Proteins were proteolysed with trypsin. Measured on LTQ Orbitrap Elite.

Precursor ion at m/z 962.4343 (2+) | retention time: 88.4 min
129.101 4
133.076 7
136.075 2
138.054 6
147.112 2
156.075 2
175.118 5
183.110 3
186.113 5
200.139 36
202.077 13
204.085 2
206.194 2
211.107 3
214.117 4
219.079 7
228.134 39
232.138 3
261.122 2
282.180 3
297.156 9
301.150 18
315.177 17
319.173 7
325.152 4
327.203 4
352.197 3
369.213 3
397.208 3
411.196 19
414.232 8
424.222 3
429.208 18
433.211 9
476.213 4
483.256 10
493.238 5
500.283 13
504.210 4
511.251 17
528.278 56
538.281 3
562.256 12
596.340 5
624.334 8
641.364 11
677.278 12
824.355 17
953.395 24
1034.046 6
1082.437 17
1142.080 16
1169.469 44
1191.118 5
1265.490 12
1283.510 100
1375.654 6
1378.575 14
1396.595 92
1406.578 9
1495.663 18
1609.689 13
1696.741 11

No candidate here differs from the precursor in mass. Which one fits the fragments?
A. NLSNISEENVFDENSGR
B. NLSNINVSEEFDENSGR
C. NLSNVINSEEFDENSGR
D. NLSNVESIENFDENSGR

C, peptide NLSNVINSEEFDENSGR. Count the b and y ions that match: 12 for A, 15 for B, 19 for C and 14 for D.

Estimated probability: 99%
Matched peaks: 175.118: y1, 232.138: y2, 319.173: y3, 433.211: y4, 562.256: y5, 677.278: y6, 824.355: y7, 953.395: y8, 1082.437: y9, 1169.469: y10, 1283.510: y11, 1396.595: y12, 1495.663: y13, 1609.689: y14, 1696.741: y15, 228.134: b2, 429.208: b4, 528.278: b5, 641.364: b6, 1265.490: y11-H2O, 1378.575: y12-H2O, 211.107: b2-NH3, 297.156: b3-H2O, 411.196: b4-H2O, 511.251: b5-NH3, 624.334: b6-NH3, 200.139: a2, 500.283: a5, 214.117: internal NV, 301.150: internal SNV, 327.203: internal NVI, 414.232: internal LSNV